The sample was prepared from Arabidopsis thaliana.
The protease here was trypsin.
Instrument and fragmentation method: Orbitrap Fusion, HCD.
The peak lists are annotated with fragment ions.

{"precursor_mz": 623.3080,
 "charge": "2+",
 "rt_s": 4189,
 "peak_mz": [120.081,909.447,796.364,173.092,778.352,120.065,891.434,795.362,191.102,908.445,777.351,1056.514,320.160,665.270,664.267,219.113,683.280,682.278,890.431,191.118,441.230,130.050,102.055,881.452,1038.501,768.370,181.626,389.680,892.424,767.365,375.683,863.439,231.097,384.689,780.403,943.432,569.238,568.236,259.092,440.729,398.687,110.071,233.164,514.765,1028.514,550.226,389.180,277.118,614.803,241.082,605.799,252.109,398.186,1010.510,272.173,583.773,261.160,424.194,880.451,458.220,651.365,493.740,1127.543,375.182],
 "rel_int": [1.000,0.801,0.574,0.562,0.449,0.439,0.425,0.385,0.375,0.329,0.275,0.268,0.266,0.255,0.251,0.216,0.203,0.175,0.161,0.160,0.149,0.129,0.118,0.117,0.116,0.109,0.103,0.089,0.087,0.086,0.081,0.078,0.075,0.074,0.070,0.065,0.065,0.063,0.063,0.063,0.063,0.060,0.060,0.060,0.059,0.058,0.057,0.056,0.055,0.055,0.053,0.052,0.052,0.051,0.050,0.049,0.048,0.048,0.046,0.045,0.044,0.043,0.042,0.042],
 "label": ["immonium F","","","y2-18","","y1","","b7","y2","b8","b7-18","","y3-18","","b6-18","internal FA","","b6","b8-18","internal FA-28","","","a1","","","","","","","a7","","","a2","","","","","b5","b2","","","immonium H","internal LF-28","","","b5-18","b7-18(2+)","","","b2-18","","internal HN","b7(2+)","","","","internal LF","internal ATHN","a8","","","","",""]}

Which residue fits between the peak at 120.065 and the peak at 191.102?
The interval measures 71.037 and matches alanine (A), residue mass 71.037.

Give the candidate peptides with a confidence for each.
  EEATHNLLFAT - 99%

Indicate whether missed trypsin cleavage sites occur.
Zero missed sites.